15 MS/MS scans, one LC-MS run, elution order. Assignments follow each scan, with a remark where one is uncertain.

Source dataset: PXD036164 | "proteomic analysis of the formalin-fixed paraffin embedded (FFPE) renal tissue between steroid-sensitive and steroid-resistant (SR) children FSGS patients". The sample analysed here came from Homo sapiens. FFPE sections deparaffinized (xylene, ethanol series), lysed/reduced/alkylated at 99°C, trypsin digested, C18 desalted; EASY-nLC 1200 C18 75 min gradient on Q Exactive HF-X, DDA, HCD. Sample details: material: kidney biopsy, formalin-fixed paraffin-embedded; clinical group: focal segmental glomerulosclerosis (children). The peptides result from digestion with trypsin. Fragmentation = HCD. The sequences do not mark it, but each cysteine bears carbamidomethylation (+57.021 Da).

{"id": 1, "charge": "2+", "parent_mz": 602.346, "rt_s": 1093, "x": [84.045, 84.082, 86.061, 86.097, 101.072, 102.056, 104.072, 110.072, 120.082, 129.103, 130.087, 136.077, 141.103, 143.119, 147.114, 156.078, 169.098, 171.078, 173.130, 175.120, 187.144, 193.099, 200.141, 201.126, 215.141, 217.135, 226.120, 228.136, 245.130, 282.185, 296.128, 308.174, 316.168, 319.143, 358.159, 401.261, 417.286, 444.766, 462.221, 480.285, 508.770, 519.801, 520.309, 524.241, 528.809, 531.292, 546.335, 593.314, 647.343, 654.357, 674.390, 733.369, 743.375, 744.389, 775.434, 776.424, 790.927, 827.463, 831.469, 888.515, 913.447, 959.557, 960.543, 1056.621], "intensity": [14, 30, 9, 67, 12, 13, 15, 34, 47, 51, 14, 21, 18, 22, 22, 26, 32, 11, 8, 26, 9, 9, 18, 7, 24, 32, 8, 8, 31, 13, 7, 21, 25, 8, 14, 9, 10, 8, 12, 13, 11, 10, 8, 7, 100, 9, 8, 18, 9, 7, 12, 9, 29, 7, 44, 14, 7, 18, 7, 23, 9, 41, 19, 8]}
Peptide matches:
1. FPALTQEQK(me)K (85%)
Modifications: methylation on K9; Chemical formula: C55H90N14O16; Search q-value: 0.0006
Peak identities: 84.045 = Imm-E-H2O; 84.082 = Imm-K-NH3; 86.097 = Imm-L/I; 101.072 = Imm-Q; 102.056 = Imm-E; 120.082 = Imm-F; 129.103 = y(1)-H2O+; 130.087 = y(1)-NH3+; 141.103 = PA-CO internal; 147.114 = y(1)+; 169.098 = PA internal; 187.144 = LT-CO internal; 215.141 = LT internal; 217.135 = a(2)+; 245.130 = b(2)+; 282.185 = PAL internal; 316.168 = b(3)+; 417.286 = y(3)+; 444.766 = y(7)++; 480.285 = y(8)++; 519.801 = y(9)-H2O++; 528.809 = y(9)++; 546.335 = y(4)+; 674.390 = y(5)+; 775.434 = y(6)+; 888.515 = y(7)+; 959.557 = y(8)+; 1056.621 = y(9)+

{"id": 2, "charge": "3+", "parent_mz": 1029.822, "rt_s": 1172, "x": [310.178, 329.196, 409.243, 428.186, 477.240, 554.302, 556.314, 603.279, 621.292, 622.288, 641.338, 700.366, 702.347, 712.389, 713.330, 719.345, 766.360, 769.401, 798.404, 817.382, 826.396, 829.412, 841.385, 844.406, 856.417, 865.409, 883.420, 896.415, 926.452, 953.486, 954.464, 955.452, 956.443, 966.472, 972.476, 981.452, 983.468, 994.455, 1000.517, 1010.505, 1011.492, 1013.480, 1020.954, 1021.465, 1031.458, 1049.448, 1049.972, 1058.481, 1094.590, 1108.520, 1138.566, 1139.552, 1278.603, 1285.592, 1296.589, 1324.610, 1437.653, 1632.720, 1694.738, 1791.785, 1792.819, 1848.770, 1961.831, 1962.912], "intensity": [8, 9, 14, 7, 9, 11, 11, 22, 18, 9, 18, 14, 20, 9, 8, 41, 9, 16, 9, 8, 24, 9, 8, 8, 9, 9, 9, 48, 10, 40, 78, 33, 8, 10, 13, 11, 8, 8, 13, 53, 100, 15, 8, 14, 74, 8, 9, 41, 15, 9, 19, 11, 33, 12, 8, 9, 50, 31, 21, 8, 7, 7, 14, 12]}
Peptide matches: no reliable match

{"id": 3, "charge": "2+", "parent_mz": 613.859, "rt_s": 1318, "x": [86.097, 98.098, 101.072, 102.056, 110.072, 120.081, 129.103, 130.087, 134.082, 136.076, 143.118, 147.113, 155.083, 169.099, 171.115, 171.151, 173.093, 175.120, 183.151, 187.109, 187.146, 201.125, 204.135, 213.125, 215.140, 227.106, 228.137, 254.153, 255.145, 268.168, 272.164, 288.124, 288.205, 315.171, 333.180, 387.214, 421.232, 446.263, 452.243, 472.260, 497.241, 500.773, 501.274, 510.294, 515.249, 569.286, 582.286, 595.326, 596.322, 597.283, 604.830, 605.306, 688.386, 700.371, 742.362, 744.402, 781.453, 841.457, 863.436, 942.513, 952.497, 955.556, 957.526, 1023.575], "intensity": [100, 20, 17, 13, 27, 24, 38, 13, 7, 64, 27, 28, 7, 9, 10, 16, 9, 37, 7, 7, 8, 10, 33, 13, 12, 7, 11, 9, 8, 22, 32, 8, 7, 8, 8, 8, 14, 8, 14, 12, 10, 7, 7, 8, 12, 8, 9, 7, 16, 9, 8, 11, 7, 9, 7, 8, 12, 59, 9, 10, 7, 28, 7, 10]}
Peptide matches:
1. K(me)EPAVLELEGK (85%)
2. KE(me)PAVLELEGK (5%)
These differ only in where the modification sits.
Modifications: methylation on K1; Chemical formula: C55H95N13O18
Peak identities, assuming the first: 86.097 = Imm-L/I; 102.056 = Imm-E; 129.103 = y(1)-H2O+; 130.087 = y(1)-NH3+; 147.113 = y(1)+; 187.109 = y(2)-NH3+; 204.135 = y(2)+; 254.153 = b(2)-H2O+; 268.168 = PAV internal; 272.164 = b(2)+; 315.171 = y(3)-H2O+; 333.180 = y(3)+; 421.232 = y(8)-NH3++; 446.263 = y(4)+; 510.294 = PAVLE internal; 688.386 = y(6)+; 781.453 = b(7)+; 841.457 = y(8)-NH3+; 955.556 = y(9)+; 1023.575 = b(9)+

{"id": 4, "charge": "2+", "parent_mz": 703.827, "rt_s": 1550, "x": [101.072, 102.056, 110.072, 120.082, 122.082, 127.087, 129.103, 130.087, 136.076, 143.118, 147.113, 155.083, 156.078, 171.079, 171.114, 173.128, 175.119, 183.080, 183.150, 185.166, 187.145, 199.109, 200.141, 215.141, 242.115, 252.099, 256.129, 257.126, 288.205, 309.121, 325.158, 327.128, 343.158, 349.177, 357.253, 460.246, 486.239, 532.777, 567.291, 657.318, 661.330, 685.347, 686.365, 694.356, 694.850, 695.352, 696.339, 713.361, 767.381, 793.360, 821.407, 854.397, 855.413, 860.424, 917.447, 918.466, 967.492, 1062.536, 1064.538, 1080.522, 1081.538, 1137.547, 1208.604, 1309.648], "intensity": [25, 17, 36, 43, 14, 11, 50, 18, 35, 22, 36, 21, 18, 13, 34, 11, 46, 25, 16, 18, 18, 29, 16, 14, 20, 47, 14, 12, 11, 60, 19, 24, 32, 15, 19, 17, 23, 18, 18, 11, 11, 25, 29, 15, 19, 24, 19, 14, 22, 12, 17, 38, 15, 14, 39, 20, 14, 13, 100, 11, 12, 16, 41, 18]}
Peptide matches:
1. (fo)-GPSGYGFNLHSDK (85%)
Modifications: formylation on the N-terminus; Chemical formula: C62H87N17O21; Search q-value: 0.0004
Peak identities: 110.072 = Imm-H; 120.082 = Imm-F; 129.103 = y(1)-H2O+; 130.087 = y(1)-NH3+; 136.076 = Imm-Y; 147.113 = y(1)+; 155.083 = a(2)+; 183.080 = b(2)+; 242.115 = a(3)+; 252.099 = b(3)-H2O+; 309.121 = b(4)-H2O+; 327.128 = b(4)+; 349.177 = y(3)+; 486.239 = y(4)+; 661.330 = y(12)++; 695.352 = y(6)-H2O+; 696.339 = y(6)-NH3+; 713.361 = y(6)+; 860.424 = y(7)+; 917.447 = y(8)+; 1080.522 = y(9)+; 1137.547 = y(10)+

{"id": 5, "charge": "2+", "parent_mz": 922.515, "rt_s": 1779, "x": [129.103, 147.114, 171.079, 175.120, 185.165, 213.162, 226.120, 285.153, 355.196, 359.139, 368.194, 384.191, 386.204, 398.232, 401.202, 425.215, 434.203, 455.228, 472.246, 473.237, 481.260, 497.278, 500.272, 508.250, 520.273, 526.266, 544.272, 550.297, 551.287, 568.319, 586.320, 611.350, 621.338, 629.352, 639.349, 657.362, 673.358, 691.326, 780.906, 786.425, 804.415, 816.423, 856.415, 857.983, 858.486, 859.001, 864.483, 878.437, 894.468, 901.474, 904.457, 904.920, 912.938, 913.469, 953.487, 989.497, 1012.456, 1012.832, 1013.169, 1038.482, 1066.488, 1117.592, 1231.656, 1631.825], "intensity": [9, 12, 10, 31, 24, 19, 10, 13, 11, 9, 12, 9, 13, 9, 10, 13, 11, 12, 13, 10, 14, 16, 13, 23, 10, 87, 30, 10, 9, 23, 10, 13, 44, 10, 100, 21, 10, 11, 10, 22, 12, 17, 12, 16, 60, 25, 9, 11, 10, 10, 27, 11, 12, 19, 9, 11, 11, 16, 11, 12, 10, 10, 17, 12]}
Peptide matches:
1. VIATDINESK(me)LQELEK (20%)
2. VIATDINESKLQE(me)LEK (5%)
3. VIATDINESKLQELE(me)K (5%)
4. VIATDINE(me)SKLQELEK (5%)
These differ only in where the modification sits.
Peak identities, assuming the first: 129.103 = y(1)-H2O+; 147.114 = y(1)+; 185.165 = a(2)+; 213.162 = b(2)+; 500.272 = b(5)+; 550.297 = y(9)-H2O++; 780.906 = y(13)++; 816.423 = y(14)++; 1117.592 = y(9)+; 1231.656 = y(10)+; 1631.825 = y(14)+

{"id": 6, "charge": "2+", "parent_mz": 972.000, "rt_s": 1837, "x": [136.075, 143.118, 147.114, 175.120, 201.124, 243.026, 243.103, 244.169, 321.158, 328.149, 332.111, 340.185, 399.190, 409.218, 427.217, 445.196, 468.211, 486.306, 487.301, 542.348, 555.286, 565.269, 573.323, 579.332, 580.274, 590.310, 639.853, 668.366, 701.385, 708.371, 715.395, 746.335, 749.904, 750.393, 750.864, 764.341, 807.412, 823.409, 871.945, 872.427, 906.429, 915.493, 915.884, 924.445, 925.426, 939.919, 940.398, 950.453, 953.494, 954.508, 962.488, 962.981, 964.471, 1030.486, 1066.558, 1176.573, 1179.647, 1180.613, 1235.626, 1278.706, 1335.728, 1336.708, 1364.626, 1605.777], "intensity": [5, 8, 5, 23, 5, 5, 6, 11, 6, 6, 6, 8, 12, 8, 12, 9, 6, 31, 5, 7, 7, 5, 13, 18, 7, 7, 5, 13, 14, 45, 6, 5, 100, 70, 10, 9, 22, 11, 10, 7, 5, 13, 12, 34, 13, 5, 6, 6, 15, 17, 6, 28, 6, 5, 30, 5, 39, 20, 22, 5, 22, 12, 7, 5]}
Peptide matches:
1. LSEDYGVLK(me)TDEGIAYR (90%)
Modifications: methylation on K9; Chemical formula: C86H135N21O30; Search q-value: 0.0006
Peak identities: 136.075 = Imm-Y; 175.120 = y(1)+; 201.124 = b(2)+; 244.169 = K(me)T internal; 321.158 = y(2)-NH3+; 332.111 = SED internal; 409.218 = y(3)+; 445.196 = b(4)+; 579.332 = y(5)+; 639.853 = y(11)++; 668.366 = y(12)++; 708.371 = y(6)+; 746.335 = b(7)-H2O+; 749.904 = y(13)++; 764.341 = b(7)+; 807.412 = y(14)++; 823.409 = y(7)+; 871.945 = y(15)++; 906.429 = y(8)-H2O+; 924.445 = y(8)+; 962.981 = precursor-H2O++; 1066.558 = y(9)+; 1179.647 = y(10)+; 1235.626 = b(11)+; 1278.706 = y(11)+; 1335.728 = y(12)+; 1605.777 = b(15)+

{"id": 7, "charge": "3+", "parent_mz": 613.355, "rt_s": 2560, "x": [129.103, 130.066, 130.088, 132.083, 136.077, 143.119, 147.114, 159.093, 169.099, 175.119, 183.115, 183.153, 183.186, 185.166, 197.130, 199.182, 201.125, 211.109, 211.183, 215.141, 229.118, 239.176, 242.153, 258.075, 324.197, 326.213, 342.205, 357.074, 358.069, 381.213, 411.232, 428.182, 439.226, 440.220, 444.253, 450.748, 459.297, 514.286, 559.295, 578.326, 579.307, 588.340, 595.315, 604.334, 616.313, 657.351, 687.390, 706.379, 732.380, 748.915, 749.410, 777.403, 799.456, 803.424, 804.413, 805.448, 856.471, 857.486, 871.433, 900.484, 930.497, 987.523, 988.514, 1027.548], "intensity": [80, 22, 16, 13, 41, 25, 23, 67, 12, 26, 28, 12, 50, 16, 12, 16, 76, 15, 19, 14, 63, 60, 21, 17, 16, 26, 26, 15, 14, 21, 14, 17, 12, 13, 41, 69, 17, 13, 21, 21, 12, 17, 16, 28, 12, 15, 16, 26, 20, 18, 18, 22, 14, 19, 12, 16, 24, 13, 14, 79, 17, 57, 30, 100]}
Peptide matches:
1. EVIDLLKPDQVE(me)GIQK (35%)
Peak identities: 129.103 = y(1)-H2O+; 130.088 = y(1)-NH3+; 147.114 = y(1)+; 201.125 = a(2)+; 211.109 = b(2)-H2O+; 229.118 = b(2)+; 324.197 = b(3)-H2O+; 342.205 = b(3)+; 439.226 = b(4)-H2O+; 440.220 = PDQV internal; 578.326 = y(10)++; 588.340 = y(5)+; 748.915 = y(13)++; 749.410 = y(13)++ isotope; 930.497 = y(8)+; 1027.548 = y(9)+

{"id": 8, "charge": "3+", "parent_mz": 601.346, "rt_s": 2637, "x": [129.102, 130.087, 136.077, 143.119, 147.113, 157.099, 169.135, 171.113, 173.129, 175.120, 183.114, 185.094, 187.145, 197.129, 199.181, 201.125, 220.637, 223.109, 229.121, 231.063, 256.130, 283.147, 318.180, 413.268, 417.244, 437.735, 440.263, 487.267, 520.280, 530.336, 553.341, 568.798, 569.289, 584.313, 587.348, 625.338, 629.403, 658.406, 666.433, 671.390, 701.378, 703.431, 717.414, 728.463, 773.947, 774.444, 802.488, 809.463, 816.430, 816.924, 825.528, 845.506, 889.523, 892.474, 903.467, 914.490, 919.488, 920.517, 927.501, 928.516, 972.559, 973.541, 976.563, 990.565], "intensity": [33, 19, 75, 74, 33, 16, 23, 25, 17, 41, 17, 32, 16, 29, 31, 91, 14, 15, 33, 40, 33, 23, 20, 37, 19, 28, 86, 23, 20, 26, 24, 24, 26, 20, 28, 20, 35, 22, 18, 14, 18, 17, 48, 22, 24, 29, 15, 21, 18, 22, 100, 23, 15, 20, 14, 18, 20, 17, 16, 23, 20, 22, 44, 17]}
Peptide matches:
1. (fo)-GVALHRPDVYLLPPAR (70%)
Peak identities: 136.077 = Imm-Y; 157.099 = a(2)+; 175.120 = y(1)+; 185.094 = b(2)+; 220.637 = y(4)++; 256.130 = b(3)+; 437.735 = b(8)++; 440.263 = y(4)+; 487.267 = b(9)++; 553.341 = y(5)+; 568.798 = b(10)++; 625.338 = b(11)++; 666.433 = y(6)+; 717.414 = y(12)++; 773.947 = y(13)++; 774.444 = y(13)++ isotope; 809.463 = y(14)++

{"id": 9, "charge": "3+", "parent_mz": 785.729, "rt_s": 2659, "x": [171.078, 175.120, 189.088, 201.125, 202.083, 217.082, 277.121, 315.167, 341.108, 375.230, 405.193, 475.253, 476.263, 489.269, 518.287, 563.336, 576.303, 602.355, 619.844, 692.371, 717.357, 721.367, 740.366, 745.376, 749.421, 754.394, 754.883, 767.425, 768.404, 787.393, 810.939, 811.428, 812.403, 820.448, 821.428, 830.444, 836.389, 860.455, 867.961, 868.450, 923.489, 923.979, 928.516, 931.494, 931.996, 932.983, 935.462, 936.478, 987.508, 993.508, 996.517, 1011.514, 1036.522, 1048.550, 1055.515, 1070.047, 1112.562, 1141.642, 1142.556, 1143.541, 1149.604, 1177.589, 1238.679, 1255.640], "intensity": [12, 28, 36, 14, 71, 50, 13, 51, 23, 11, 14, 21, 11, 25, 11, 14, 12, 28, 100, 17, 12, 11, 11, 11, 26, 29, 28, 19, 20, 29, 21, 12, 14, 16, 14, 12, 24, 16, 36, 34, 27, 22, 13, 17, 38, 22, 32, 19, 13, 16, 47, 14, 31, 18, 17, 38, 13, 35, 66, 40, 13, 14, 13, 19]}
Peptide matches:
1. SEFEQNLSEK(me)LSEQELQFR (65%)
2. SEFEQNLSE(me)KLSEQELQFR (20%)
These differ only in where the modification sits.
Peak identities, assuming the first: 175.120 = y(1)+; 189.088 = a(2)+; 217.082 = b(2)+; 315.167 = NLS internal; 475.253 = y(7)++; 563.336 = y(4)+; 692.371 = y(5)+; 745.376 = y(12)-H2O++; 754.394 = y(12)++; 810.939 = y(13)++; 820.448 = y(6)+; 867.961 = y(14)++; 923.489 = y(15)-NH3++; 931.996 = y(15)++; 987.508 = y(16)-H2O++; 996.517 = y(16)++; 1036.522 = y(8)+; 1070.047 = y(17)++; 1149.604 = y(9)+

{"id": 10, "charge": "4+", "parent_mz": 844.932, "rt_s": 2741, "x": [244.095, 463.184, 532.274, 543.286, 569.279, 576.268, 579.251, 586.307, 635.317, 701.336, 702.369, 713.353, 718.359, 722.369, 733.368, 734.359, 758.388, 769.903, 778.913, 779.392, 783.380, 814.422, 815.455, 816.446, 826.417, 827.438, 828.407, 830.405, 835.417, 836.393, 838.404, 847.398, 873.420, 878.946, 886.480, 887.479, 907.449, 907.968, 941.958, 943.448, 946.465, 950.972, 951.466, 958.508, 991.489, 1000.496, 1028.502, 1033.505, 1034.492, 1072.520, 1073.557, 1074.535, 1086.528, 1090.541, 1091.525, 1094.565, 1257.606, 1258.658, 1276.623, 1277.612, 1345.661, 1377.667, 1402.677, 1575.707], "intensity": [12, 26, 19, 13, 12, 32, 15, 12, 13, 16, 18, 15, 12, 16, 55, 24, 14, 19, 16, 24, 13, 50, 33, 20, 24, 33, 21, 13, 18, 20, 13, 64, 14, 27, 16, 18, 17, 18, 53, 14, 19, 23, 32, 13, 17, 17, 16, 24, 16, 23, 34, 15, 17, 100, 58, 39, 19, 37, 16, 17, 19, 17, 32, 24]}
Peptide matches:
1. LK(me)TEQGGAHFSVSSLAEGSVTSVGSVNPAENFR (25%)
2. LKTE(me)QGGAHFSVSSLAEGSVTSVGSVNPAENFR (5%)
These differ only in where the modification sits.
Peak identities, assuming the first: 543.286 = b(16)+++; 586.307 = b(17)+++; 713.353 = b(14)-H2O++; 722.369 = b(14)++; 733.368 = y(6)+; 769.903 = b(15)-H2O++; 778.913 = b(15)++; 814.422 = b(16)++; 847.398 = y(7)+; 878.946 = b(17)++; 907.449 = b(18)++; 941.958 = b(19)-H2O++; 946.465 = y(8)+; 950.972 = b(19)++; 951.466 = b(19)++ isotope; 991.489 = b(20)-H2O++; 1000.496 = b(20)++; 1033.505 = y(9)+; 1072.520 = y(10)-H2O+; 1090.541 = y(10)+; 1094.565 = b(22)++; 1276.623 = y(12)+; 1377.667 = y(13)+

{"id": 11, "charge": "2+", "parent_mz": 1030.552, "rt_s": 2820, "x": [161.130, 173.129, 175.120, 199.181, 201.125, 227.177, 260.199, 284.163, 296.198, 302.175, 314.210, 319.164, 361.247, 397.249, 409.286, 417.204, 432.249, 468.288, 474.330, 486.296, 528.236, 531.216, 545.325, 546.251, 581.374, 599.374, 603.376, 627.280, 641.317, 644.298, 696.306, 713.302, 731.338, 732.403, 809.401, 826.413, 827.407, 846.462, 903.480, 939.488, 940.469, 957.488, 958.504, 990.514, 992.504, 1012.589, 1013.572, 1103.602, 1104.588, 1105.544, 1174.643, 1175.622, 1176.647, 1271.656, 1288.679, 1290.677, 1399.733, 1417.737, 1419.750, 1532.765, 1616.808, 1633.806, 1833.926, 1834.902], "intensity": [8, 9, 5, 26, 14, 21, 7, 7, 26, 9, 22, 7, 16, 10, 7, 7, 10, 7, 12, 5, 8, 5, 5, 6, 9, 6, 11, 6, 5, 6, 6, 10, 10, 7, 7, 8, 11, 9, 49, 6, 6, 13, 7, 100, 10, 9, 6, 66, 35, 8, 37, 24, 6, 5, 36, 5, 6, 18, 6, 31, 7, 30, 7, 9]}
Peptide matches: not identified

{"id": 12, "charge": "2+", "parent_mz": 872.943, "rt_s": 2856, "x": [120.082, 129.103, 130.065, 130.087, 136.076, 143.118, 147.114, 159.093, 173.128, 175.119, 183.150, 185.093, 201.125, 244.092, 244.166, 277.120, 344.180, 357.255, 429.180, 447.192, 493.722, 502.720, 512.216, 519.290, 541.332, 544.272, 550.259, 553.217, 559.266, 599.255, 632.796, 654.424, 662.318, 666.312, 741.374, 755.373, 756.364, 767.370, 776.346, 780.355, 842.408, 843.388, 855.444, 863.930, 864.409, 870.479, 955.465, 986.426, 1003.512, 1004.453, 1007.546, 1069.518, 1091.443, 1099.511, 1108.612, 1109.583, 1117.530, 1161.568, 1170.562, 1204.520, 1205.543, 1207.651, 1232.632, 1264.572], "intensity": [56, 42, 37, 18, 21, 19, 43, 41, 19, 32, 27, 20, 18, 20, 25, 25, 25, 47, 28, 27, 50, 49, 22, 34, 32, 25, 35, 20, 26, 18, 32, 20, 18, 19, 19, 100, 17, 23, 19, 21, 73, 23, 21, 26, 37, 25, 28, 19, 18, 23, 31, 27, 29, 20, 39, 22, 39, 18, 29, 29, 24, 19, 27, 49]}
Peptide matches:
1. (fo)-FTCTVTHTDLPSPLK (80%)
2. FT(fo)CTVTHTDLPSPLK (5%)
These differ only in where the modification sits.
Peak identities, assuming the first: 120.082 = Imm-F; 129.103 = y(1)-H2O+; 130.087 = y(1)-NH3+; 147.114 = y(1)+; 277.120 = b(2)+; 357.255 = y(3)+; 429.180 = b(7)-H2O++; 541.332 = y(5)+; 654.424 = y(6)+; 863.930 = precursor-H2O++; 864.409 = precursor-NH3++; 870.479 = y(8)+; 1007.546 = y(9)+; 1091.443 = b(9)+; 1108.612 = y(10)+; 1204.520 = b(10)+; 1207.651 = y(11)+

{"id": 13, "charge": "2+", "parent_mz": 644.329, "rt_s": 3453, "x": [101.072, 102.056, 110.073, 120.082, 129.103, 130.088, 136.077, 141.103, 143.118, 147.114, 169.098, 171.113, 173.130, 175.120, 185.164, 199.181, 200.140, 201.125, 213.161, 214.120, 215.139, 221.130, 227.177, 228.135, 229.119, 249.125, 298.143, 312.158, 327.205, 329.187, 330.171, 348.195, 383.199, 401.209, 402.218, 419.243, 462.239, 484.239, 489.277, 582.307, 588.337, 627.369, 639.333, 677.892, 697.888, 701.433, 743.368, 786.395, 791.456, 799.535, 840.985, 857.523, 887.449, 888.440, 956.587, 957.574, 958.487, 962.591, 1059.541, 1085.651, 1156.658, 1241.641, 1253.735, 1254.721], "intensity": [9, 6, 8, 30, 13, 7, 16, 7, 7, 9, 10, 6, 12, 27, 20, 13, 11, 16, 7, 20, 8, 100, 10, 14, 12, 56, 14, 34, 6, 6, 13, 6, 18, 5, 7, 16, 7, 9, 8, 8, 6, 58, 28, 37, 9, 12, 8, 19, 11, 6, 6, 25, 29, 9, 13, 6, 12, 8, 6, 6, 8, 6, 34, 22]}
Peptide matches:
1. (fo)-TVTATFGYPFR (85%)
Modifications: formylation on the N-terminus; Chemical formula: C61H86N14O17; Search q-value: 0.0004
Peak identities: 102.056 = a(1)+; 120.082 = Imm-F; 136.077 = Imm-Y; 175.120 = y(1)+; 201.125 = a(2)+; 229.119 = b(2)+; 312.158 = b(3)-H2O+; 330.171 = b(3)+; 383.199 = b(4)-H2O+; 401.209 = b(4)+; 402.218 = y(3)-NH3+; 419.243 = y(3)+; 484.239 = b(5)-H2O+; 582.307 = y(4)+; 639.333 = y(5)+; 786.395 = y(6)+; 887.449 = y(7)+; 958.487 = y(8)+; 1059.541 = y(9)+

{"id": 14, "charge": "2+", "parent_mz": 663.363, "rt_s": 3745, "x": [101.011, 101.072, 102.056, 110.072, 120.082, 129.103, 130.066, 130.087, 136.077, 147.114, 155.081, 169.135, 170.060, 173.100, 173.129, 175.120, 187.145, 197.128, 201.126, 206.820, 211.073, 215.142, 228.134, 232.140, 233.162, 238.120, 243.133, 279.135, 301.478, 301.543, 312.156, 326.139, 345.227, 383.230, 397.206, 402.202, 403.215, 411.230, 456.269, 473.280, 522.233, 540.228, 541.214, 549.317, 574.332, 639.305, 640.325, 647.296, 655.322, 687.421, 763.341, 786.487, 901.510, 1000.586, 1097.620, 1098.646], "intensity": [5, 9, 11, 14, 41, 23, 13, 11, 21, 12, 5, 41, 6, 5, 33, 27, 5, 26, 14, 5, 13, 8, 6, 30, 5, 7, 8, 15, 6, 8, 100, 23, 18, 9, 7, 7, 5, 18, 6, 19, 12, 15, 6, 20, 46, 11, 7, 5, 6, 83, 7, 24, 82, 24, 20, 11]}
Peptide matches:
1. (fo)-EAPVDVLTQIGR (85%)
Modifications: formylation on the N-terminus; Chemical formula: C57H96N16O20; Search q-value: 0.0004
Peak identities: 101.072 = Imm-Q; 102.056 = Imm-E; 169.135 = PV-CO internal; 175.120 = y(1)+; 187.145 = LT-CO internal; 197.128 = PV internal; 211.073 = b(2)-H2O+; 215.142 = LT internal; 232.140 = y(2)+; 312.156 = PVD internal; 326.139 = b(3)+; 345.227 = y(3)+; 473.280 = y(4)+; 540.228 = b(5)+; 549.317 = y(10)++; 574.332 = y(5)+; 639.305 = b(6)+; 687.421 = y(6)+; 786.487 = y(7)+; 901.510 = y(8)+; 1000.586 = y(9)+; 1097.620 = y(10)+

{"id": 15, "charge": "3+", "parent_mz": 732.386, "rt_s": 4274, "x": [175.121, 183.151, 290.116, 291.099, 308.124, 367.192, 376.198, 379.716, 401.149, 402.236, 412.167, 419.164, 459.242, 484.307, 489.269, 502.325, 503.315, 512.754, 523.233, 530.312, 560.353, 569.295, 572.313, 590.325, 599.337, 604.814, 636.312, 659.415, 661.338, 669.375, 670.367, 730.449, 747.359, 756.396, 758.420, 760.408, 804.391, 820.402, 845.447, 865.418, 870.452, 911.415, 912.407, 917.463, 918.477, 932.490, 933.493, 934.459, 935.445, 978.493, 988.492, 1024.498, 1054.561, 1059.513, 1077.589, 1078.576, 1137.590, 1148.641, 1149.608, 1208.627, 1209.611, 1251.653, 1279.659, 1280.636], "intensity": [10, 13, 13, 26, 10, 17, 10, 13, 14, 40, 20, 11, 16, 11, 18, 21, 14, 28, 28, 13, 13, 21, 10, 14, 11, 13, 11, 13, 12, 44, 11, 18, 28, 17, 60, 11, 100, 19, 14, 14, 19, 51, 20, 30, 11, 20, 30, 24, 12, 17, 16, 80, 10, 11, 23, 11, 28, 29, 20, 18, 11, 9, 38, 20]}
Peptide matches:
1. (fo)-DFQPVLHLVALNSPLSGGM(ox)R (85%)
Modifications: formylation on the N-terminus and oxidation on M19; Chemical formula: C97H155N27O29S; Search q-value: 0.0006
Peak identities: 175.121 = y(1)+; 291.099 = b(2)+; 367.192 = y(7)++; 401.149 = b(3)-H2O+; 419.164 = b(3)+; 523.233 = y(5)+; 636.312 = y(6)+; 669.375 = y(7)-CH4SO+; 820.402 = y(8)+; 865.418 = b(7)+; 870.452 = y(9)-CH4SO+; 934.459 = y(9)+; 978.493 = b(8)+; 1077.589 = b(9)+